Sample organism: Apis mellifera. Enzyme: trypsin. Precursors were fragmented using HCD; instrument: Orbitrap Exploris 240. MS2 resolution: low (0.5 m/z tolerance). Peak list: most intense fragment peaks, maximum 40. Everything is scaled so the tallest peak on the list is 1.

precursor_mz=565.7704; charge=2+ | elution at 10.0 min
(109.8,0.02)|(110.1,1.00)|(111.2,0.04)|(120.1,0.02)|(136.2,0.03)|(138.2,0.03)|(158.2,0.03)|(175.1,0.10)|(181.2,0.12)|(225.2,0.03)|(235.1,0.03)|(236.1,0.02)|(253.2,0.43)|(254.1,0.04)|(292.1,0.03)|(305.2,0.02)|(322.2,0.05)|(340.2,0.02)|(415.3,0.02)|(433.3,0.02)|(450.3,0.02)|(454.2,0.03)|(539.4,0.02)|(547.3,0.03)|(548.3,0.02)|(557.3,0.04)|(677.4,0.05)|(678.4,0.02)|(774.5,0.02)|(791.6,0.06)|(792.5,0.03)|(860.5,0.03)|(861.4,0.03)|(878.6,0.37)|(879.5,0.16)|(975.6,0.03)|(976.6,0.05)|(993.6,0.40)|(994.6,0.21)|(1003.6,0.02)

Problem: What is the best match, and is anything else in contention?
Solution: HDSNLNQFR [confident]

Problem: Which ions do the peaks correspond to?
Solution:
- y1, 175.1
- y3, 450.3
- y5, 677.4
- y6, 791.6
- y7, 878.6
- y8, 993.6
- b2, 253.2
- b3, 340.2
- b4, 454.2
- y1-NH3, 158.2
- y2-NH3, 305.2
- y3-NH3, 433.3
- y4-NH3, 547.3
- y6-NH3, 774.5
- y7-H2O, 860.5
- y7-NH3, 861.4
- y8-H2O, 975.6
- y8-NH3, 976.6
- b2-H2O, 235.1
- a2, 225.2
- a5, 539.4
- imm(F), 120.1
- y5 M+1, 678.4
- y7 M+1, 879.5
- y8 M+1, 994.6

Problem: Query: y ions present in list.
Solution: y1, y3, y5, y6, y7 and y8.

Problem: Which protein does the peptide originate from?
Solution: Bee antiviral protein-1 (bap-1, A0A222LPT2), residues 513 to 521; number of other genes with the same peptide: 1.